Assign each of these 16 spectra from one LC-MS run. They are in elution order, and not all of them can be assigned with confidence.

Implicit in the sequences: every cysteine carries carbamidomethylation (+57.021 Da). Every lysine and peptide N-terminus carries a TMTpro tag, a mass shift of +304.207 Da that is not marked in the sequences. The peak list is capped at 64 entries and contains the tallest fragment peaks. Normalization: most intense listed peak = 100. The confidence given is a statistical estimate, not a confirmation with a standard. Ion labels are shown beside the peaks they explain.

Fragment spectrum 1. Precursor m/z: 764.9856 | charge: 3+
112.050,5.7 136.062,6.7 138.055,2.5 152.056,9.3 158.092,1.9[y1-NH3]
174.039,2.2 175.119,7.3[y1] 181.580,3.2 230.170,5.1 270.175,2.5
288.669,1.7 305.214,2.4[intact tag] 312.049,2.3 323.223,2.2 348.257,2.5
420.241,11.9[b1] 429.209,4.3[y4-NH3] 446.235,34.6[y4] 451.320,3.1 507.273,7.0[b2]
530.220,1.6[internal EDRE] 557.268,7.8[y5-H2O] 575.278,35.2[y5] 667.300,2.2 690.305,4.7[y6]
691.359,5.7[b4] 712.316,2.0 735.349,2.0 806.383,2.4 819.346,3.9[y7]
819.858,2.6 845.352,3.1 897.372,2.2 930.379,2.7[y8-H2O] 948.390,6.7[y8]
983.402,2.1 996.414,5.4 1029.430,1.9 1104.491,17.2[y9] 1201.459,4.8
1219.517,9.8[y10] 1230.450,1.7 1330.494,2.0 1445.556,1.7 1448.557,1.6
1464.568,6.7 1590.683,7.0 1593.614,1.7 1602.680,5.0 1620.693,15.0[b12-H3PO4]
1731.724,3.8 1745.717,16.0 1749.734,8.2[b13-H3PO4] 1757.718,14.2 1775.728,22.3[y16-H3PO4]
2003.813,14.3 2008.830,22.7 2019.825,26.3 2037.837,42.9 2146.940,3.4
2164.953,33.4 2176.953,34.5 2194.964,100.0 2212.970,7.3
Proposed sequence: DSPSSS[Phospho]EDREEDEPSSR
Assignment confidence: about even
Competing matches: DSPSS[Phospho]SEDREEDEPSSR [about even]
The fragments leave the site open.
From protein: Torsin-1A-interacting protein 1 (Tor1aip1, Q921T2)
Observed mass: 2291.935 Da

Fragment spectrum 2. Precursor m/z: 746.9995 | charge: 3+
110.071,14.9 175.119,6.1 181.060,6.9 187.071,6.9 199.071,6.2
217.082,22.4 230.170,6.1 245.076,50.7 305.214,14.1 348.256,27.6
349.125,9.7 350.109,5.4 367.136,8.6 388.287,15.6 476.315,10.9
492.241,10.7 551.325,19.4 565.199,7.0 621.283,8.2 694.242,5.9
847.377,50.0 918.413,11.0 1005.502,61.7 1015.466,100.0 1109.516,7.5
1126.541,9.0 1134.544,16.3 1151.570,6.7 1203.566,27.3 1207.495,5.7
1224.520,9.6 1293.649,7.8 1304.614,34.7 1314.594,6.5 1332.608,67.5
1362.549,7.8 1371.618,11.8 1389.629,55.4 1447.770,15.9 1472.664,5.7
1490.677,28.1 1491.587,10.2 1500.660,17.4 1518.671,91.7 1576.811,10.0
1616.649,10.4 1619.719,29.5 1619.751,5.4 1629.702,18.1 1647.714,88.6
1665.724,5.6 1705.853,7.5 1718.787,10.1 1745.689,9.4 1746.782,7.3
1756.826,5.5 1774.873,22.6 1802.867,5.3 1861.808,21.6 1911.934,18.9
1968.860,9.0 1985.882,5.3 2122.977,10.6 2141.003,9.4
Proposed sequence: no confident match
Observed mass: 2237.977 Da

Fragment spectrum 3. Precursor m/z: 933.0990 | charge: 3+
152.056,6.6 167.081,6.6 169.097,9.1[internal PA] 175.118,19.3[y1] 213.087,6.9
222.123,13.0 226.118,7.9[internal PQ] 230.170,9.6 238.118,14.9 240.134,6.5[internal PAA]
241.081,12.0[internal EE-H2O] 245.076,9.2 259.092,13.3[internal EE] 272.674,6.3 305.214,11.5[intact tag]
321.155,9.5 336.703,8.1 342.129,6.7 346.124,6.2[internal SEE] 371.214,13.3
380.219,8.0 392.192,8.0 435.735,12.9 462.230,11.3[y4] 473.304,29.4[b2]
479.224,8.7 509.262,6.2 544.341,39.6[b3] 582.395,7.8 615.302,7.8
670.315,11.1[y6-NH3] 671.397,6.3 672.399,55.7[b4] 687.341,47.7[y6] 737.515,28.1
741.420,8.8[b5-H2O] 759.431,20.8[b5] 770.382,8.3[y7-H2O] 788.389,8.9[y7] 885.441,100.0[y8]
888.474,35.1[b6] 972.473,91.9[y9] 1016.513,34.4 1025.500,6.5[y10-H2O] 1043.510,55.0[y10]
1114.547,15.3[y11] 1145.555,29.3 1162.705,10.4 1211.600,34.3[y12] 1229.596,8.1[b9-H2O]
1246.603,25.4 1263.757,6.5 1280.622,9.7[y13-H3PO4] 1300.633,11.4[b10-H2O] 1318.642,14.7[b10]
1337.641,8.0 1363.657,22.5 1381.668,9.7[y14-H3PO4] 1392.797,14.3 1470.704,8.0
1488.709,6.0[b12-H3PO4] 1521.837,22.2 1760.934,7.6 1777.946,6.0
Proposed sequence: PAAQSEEETATS[Phospho]PAASPTPQSAER
Assignment confidence: highly likely
Competing matches: PAAQSEEET[Phospho]ATSPAASPTPQSAER [less likely]
The fragments leave the site open.
Elemental formula: C106[13C]7H183N30[15N]2O48P
Intensity explained: 64%
Bonds covered: 15 of 23
From protein: Eukaryotic translation initiation factor 3 subunit B (Eif3b, Q8JZQ9)
Observed mass: 2796.275 Da
Stretches of unproven order: P1-A2, E7-A10, T11-S12, P19-Q20, S21-E23

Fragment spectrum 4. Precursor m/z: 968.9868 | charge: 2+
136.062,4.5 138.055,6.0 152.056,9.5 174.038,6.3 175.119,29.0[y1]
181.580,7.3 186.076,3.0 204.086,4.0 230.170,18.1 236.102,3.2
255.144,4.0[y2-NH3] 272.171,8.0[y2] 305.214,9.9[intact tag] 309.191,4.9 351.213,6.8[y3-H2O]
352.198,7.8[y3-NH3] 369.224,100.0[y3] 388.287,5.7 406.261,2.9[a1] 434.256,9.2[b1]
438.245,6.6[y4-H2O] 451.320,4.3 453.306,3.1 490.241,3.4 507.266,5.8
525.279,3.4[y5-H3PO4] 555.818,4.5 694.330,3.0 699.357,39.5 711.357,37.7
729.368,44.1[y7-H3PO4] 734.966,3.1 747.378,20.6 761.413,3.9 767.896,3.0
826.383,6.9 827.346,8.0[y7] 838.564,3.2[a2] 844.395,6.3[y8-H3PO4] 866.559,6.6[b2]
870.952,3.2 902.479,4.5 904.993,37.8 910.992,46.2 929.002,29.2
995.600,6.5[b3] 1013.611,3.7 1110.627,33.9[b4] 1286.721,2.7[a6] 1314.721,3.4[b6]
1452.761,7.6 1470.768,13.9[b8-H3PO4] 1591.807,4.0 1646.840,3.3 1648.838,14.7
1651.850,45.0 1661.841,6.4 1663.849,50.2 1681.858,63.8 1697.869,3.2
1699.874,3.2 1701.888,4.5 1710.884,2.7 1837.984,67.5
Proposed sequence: EKEN[Deamidated]GFS[Phospho]SPPR
Assignment confidence: highly likely
Elemental formula: C69[13C]14H132N17[15N]4O29P
Intensity explained: 34%
Bonds covered: 8 of 10
From protein: DNA topoisomerase 1 (Top1, Q04750)
Observed mass: 1935.959 Da
Stretches of unproven order: G5-F6, S7-S8

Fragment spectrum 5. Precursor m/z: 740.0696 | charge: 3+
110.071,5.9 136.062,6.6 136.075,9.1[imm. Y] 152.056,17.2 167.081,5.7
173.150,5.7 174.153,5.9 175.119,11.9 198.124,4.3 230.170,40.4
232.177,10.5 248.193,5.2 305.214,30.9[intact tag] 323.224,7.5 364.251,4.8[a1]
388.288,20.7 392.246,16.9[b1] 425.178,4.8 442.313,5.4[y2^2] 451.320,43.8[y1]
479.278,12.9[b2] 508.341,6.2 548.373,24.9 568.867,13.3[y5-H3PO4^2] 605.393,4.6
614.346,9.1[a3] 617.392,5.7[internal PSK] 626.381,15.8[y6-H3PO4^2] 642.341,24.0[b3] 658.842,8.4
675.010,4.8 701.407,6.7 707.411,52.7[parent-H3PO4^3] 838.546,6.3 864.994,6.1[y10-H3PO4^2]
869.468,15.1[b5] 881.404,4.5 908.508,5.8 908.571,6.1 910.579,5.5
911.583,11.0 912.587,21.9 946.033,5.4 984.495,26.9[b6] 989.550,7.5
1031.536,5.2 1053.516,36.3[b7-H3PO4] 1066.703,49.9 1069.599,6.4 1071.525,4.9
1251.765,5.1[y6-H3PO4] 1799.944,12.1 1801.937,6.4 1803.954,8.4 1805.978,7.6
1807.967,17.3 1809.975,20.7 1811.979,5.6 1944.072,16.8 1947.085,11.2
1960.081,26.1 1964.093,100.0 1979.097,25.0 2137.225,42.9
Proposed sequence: SSYVQDS[Phospho]PSKK
Assignment confidence: about even
Competing matches: SSYVQDSPS[Phospho]KK [less likely]
The fragments leave the site open.
From protein: mRNA cap guanine-N(7) methyltransferase (Rnmt, Q9D0L8)
Observed mass: 2217.187 Da

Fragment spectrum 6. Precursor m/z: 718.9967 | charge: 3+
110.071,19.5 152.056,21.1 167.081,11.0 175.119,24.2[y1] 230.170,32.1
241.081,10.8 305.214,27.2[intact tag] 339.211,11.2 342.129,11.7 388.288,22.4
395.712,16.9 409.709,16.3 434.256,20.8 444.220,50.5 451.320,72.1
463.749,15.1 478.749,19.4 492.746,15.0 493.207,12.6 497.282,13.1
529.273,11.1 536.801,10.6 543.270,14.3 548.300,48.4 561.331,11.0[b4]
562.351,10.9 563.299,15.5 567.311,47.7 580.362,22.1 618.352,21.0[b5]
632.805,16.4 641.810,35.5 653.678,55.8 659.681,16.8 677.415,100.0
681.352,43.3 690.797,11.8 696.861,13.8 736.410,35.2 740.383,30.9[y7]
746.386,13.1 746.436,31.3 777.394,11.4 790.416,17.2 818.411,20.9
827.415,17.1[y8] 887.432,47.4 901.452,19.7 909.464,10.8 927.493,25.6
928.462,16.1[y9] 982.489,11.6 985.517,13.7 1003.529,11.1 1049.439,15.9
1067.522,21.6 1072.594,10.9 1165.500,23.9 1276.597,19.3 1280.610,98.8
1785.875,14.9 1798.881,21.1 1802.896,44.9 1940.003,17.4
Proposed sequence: GGAAGS[Phospho]SPEQ[Deamidated]TSPPGGAWR
Assignment confidence: about even
Competing matches: GGAAGSS[Phospho]PEQTSPPGGAWR picked at isotope +1 [less likely]; GGAAGS[Phospho]SPEQTSPPGGAWR picked at isotope +1 [less likely]
Observed mass: 2153.968 Da

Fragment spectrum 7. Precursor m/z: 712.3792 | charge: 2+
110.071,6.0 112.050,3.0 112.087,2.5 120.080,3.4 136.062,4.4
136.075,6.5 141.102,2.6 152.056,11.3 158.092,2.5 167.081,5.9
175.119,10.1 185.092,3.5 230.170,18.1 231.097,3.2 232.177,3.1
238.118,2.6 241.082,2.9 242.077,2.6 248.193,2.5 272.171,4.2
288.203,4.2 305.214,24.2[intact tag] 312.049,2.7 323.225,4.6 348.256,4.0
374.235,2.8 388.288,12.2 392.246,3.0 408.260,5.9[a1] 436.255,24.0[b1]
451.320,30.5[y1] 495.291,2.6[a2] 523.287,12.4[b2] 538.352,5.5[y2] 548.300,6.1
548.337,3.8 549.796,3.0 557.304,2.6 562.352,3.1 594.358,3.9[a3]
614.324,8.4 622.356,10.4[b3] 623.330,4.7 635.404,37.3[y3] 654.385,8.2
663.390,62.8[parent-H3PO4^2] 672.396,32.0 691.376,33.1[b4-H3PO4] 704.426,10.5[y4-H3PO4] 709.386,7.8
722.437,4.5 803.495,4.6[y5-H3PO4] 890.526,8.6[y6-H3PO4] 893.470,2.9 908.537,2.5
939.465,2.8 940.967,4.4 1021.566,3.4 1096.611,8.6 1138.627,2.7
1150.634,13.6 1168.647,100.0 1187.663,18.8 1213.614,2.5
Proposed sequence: MSVS[Phospho]PSK
Assignment confidence: almost certain
Elemental formula: C46[13C]14H105N10[15N]4O20PS
Intensity explained: 42%
Bonds covered: 6 of 6
Observed mass: 1422.744 Da
Stretches of unproven order: none

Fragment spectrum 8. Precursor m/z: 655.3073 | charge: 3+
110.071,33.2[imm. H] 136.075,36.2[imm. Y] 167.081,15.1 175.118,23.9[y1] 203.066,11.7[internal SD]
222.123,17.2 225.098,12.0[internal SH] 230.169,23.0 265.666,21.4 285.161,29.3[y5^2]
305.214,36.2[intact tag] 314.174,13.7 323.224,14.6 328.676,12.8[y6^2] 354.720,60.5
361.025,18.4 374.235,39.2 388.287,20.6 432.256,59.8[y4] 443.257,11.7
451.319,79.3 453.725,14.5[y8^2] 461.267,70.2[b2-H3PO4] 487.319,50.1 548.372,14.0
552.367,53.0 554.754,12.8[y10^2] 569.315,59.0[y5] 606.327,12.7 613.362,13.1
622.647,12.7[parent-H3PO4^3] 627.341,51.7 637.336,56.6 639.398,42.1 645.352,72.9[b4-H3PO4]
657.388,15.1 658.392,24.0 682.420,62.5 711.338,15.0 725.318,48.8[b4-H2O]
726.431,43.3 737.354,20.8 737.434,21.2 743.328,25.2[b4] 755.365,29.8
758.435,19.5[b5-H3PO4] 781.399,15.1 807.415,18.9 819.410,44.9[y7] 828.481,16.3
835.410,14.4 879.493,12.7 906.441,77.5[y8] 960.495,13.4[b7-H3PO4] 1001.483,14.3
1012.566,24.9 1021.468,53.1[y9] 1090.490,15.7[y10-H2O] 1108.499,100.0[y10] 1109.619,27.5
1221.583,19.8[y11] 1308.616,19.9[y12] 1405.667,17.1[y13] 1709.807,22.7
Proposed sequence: S[Phospho]SPSLSDSYSHLSGR
Assignment confidence: more likely than not
Competing matches: SS[Phospho]PSLSDSYSHLSGR [less likely]
The fragments leave the site open.
From protein: GRB10-interacting GYF protein 1 (Gigyf1, Q99MR1)
Observed mass: 1962.900 Da

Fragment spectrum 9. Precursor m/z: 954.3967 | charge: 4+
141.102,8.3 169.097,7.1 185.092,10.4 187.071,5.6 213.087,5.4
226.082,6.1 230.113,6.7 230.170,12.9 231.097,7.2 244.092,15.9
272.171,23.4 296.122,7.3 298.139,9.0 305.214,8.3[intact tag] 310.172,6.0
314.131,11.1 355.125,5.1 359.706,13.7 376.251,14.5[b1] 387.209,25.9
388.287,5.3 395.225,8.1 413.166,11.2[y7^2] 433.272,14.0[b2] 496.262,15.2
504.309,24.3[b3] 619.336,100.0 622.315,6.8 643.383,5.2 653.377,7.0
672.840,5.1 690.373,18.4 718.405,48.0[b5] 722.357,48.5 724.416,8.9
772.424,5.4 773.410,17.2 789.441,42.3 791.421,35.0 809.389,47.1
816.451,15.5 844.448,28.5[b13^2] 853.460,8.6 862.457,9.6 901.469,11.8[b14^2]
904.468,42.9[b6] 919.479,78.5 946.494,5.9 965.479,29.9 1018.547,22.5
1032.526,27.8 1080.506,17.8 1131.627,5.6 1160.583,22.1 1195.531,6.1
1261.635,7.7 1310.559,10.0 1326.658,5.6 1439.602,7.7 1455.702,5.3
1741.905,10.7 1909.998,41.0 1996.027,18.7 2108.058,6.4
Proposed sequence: AGAVDWTDQLGLRNLEVS[Phospho]SCVS[Phospho]S[Phospho]EGPS[Phospho]EAR
Assignment confidence: less likely
Competing matches: AGAVDWTDQLGLRNLEVS[Phospho]S[Phospho]CVS[Phospho]S[Phospho]EGPSEAR [less likely]; AGAVDWTDQLGLRNLEVSS[Phospho]CVS[Phospho]S[Phospho]EGPS[Phospho]EAR [less likely]; AGAVDWTDQLGLRNLEVS[Phospho]S[Phospho]CVSS[Phospho]EGPS[Phospho]EAR [less likely]
The fragments leave the site open.
Observed mass: 3813.558 Da

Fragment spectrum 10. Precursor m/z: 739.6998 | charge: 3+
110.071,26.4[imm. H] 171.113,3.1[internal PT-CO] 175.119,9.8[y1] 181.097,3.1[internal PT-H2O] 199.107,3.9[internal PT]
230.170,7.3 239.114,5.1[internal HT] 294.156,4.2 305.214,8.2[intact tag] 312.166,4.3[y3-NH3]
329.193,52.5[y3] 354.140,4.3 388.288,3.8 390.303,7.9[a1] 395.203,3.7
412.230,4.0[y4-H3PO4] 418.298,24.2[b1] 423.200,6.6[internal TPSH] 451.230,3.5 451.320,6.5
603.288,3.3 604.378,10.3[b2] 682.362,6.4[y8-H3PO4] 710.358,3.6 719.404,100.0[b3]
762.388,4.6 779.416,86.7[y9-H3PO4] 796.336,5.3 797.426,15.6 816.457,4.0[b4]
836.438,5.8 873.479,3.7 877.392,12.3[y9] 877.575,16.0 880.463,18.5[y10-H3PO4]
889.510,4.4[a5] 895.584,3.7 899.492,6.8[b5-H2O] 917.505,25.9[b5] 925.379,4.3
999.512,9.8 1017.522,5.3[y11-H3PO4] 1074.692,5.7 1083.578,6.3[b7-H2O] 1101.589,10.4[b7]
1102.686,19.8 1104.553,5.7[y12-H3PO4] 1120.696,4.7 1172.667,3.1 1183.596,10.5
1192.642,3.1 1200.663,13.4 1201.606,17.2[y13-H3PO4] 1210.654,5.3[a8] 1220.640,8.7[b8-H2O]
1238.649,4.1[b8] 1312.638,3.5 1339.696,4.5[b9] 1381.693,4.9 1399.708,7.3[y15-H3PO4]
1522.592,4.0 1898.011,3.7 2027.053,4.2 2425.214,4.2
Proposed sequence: IWDPTPSHTPAGAAT[Phospho]PGR picked at isotope +1
Assignment confidence: almost certain
Elemental formula: C89[13C]7H148N25[15N]2O31P
Intensity explained: 72%
Bonds covered: 10 of 17
From protein: Splicing factor 3B subunit 1 (Sf3b1, Q99NB9)
Observed mass: 2216.078 Da (M+1 peak)
Stretches of unproven order: P6-S7, P10-T15, P16-G17

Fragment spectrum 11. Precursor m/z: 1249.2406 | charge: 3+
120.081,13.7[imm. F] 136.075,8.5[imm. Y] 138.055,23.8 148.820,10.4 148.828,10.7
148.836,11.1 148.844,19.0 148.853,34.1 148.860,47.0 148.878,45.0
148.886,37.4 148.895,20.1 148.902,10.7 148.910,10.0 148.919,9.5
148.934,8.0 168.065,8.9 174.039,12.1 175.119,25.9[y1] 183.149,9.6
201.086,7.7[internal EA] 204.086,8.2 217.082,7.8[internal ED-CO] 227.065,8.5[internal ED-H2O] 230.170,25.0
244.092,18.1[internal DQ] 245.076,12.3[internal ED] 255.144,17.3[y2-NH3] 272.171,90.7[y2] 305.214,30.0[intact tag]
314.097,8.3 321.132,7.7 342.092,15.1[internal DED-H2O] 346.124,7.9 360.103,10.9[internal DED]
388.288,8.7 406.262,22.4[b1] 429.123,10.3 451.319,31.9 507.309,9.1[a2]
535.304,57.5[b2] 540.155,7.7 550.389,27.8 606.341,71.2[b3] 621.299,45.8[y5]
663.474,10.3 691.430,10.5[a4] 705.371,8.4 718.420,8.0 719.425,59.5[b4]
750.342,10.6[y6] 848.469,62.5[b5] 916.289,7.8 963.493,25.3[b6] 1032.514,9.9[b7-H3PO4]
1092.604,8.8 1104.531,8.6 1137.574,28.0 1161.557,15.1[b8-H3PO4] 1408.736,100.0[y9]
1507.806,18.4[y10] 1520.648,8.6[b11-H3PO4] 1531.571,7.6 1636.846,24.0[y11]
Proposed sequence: TEALEDS[Phospho]EDEDQDFVEVPEKEGYEPR picked at isotope +2
Assignment confidence: almost certain
Elemental formula: C145[13C]14H242N33[15N]4O64P
Intensity explained: 59%
Bonds covered: 13 of 25
From protein: UV-stimulated scaffold protein A (Uvssa, Q9D479)
Observed mass: 3744.700 Da (M+2 peak)
Stretches of unproven order: S7-V15, P18-K20, G22-E24

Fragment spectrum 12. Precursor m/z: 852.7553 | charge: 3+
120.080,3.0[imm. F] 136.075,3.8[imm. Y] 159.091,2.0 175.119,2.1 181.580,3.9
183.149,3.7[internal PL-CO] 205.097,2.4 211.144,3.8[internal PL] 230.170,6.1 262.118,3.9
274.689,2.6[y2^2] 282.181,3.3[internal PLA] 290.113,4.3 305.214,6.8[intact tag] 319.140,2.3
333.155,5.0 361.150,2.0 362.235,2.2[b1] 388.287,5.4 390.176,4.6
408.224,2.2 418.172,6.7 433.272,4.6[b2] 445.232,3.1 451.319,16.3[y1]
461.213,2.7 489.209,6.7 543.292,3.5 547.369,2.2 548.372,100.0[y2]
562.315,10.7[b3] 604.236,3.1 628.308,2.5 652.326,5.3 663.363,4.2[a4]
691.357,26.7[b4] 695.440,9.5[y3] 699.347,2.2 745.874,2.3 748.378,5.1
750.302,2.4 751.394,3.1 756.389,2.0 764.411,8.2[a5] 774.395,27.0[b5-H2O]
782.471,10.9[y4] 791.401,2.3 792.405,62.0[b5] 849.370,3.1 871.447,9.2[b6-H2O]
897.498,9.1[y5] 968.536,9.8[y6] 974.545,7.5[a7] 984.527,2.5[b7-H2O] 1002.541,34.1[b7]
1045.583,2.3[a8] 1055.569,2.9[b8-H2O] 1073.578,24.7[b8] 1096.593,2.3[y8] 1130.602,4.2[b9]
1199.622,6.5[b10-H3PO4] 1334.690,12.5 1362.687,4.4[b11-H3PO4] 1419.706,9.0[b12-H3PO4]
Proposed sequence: GAEETPLAGS[Phospho]YGAADSFPK
Assignment confidence: almost certain
Elemental formula: C98[13C]14H173N22[15N]4O39P
Intensity explained: 79%
Bonds covered: 15 of 18
From protein: Ras-related GTP-binding protein C (Rragc, Q99K70)
Observed mass: 2555.244 Da
Stretches of unproven order: P6-L7, S10-Y11, G12-A13

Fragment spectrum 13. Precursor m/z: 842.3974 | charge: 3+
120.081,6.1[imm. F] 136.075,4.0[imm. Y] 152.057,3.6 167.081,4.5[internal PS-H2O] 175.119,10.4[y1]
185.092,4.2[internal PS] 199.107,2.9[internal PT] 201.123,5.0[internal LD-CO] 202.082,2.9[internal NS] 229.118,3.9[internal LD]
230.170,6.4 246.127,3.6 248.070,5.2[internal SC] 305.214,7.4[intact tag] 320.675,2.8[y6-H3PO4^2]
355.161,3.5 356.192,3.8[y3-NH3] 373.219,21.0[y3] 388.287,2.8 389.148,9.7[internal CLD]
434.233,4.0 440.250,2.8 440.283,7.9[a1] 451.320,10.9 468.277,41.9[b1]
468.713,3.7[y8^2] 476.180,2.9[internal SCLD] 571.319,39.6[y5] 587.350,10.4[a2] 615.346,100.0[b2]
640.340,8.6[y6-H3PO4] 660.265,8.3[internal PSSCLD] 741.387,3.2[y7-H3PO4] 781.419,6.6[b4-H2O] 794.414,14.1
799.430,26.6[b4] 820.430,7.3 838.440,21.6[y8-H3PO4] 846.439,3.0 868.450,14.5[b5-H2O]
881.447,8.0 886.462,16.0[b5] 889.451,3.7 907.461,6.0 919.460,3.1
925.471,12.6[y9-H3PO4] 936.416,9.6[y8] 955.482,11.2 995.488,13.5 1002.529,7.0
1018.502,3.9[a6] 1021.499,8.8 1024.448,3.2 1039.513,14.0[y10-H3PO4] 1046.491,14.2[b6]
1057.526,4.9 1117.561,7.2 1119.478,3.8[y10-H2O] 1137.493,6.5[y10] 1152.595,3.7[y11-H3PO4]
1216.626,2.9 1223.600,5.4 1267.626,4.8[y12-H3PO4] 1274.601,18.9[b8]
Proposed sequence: YFPSSCLDLNSPTS[Phospho]PTPTR picked at isotope +1
Assignment confidence: almost certain
Elemental formula: C101[13C]7H168N25[15N]2O38PS
Intensity explained: 77%
Bonds covered: 11 of 18
From protein: Cyclin-dependent kinase-like 5 (Cdkl5, Q3UTQ8)
Observed mass: 2524.170 Da (M+1 peak)
Stretches of unproven order: P3-S4, L7-D8, N10-S11, P12-S14, P15-T16, P17-T18

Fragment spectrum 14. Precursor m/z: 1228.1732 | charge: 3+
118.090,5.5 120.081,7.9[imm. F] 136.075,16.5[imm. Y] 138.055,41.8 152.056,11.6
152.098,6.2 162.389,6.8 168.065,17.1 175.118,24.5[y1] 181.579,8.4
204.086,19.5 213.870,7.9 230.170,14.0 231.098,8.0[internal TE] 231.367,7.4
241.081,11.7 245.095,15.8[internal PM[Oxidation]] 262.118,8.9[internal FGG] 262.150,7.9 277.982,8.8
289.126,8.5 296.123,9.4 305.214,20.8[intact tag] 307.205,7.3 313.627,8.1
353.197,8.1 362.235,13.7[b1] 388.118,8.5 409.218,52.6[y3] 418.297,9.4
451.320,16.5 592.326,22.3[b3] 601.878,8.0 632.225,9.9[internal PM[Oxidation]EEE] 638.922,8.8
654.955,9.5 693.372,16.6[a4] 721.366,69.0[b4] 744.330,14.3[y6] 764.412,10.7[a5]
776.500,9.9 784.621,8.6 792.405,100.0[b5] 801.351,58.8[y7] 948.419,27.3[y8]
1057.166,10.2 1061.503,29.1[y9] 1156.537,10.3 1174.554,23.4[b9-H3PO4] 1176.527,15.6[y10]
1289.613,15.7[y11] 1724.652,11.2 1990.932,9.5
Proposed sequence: GTEEAPS[Phospho]SEPM[Oxidation]EEEEEDDLDLFGGYDSFR picked at isotope +2
Assignment confidence: about even
Competing matches: GTEEAPSS[Phospho]EPM[Oxidation]EEEEEDDLDLFGGYDSFR picked at isotope +2 [less likely]
The fragments leave the site open.
From protein: Lethal(3)malignant brain tumor-like protein 2 (L3mbtl2, P59178)
Observed mass: 3681.498 Da (M+2 peak)

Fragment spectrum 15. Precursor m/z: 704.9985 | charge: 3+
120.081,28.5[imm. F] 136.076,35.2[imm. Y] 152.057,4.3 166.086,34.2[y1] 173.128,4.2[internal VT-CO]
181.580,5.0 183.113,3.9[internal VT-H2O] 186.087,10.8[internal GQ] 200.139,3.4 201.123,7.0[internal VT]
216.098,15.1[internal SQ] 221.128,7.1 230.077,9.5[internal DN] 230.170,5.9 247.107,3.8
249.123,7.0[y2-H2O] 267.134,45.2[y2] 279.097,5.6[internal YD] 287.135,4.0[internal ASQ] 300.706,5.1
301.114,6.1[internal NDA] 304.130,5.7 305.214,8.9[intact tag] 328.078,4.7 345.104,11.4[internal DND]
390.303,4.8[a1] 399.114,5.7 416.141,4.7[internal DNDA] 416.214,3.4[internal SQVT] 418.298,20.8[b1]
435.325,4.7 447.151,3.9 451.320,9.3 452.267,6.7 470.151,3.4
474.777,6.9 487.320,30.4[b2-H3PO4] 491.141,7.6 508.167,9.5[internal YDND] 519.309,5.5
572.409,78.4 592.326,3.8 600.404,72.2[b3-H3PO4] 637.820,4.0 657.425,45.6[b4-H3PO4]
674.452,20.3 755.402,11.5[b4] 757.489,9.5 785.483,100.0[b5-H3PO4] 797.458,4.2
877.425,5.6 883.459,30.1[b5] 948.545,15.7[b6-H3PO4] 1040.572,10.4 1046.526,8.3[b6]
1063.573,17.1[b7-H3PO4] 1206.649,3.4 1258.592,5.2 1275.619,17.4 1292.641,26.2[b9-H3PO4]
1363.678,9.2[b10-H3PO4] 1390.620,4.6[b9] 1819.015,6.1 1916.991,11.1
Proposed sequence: LS[Phospho]IGQYDNDAASQVTF
Assignment confidence: almost certain
Elemental formula: C83[13C]7H139N20[15N]2O34P
Intensity explained: 70%
Bonds covered: 7 of 15
From protein: Tensin-3 (Tns3, Q5SSZ5)
Observed mass: 2111.974 Da
Stretches of unproven order: S2-G4, D7-D9, A10-V14

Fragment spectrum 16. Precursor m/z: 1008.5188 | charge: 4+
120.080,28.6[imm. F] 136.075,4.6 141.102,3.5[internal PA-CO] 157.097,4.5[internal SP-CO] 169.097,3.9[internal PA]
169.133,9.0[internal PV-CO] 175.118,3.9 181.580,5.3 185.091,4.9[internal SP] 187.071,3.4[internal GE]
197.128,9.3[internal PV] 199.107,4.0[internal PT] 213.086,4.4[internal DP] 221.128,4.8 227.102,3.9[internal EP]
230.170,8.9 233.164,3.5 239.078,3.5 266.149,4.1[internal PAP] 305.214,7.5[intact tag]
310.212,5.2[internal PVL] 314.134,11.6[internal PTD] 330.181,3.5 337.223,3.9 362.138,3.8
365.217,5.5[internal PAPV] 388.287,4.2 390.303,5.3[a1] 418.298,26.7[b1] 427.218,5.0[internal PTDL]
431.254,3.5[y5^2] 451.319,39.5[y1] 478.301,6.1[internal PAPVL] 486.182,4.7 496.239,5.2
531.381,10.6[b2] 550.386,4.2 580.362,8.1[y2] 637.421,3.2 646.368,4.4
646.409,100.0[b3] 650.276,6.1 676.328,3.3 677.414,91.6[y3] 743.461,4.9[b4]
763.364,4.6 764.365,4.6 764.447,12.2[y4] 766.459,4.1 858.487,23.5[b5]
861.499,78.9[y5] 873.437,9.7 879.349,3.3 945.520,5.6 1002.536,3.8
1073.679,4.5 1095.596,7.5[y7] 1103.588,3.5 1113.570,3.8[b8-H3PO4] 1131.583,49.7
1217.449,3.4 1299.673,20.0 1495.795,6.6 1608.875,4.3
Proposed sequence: ILDPN[Deamidated]S[Phospho]GEPAPVLSSPTPTDLSTFLSFPSPEK picked at isotope +1
Assignment confidence: highly likely
Elemental formula: C167[13C]14H284N35[15N]4O61P
Intensity explained: 72%
Bonds covered: 11 of 31
From protein: Ran GTPase-activating protein 1 (Rangap1, P46061)
Observed mass: 4030.046 Da (M+1 peak)
Stretches of unproven order: S6-L25, S26-F27

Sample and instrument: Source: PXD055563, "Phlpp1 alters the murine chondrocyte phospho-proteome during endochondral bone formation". The biological material was derived from Mus musculus. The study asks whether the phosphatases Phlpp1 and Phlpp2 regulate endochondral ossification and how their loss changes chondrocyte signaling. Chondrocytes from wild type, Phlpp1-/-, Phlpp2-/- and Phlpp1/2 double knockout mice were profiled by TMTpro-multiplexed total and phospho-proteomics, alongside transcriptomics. The digest was prepared with trypsin. Instrument = Orbitrap Fusion Lumos.